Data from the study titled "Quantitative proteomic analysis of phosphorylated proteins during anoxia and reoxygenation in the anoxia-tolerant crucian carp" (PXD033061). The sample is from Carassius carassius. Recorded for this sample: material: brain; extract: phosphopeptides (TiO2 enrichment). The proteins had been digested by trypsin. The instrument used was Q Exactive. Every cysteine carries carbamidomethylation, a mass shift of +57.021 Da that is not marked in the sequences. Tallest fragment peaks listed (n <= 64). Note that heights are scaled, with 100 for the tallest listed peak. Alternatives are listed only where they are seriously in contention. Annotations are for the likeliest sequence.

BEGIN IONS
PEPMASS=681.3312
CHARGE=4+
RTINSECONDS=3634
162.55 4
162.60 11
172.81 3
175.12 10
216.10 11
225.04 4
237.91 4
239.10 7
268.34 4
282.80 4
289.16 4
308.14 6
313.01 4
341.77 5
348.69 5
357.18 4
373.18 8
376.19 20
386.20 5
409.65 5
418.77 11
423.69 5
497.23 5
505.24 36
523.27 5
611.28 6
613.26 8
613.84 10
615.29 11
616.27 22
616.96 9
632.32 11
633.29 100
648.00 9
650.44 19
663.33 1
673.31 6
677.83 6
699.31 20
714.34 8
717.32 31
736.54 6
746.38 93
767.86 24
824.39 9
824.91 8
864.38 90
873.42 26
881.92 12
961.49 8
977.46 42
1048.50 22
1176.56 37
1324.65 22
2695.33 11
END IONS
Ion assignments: y1 +R 175.12, y2 +N 289.16, y3 +S 376.19, y4 +E 505.24, y5 +Q 633.29, y6 +L 746.38, y15++ 873.42, b3 +RTD 373.18, b6 +QES 717.32, b7 +F 864.38, b8 +L 977.46, b9 +A 1048.50, b10 +Q 1176.56, b13++ +KDD 767.86, b14++ +L 824.39, b16+++ +NS 616.96, y5-H2O 615.29, y5-NH3 616.27, y5-H2O++ 308.14, b5-NH3 613.26, b6-H2O 699.31, b7-H2O++ 423.69, internal SQ 216.10
Match: RTDQESFLAQKDDLNSQLQESNR (0.99)
Theoretical neutral mass: 2721.2954 Da; Precursor error: +0.1 ppm; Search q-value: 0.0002; From protein: GRIP1-associated protein 1-like isoform X1 (LOC113106996, A0A6P6PVT3); Residues: 400-422; Precursor neutral mass: 2721.296 Da; Order not fixed by the main ion series: R1-D3, Q4-S6, K11-D13, N15-S16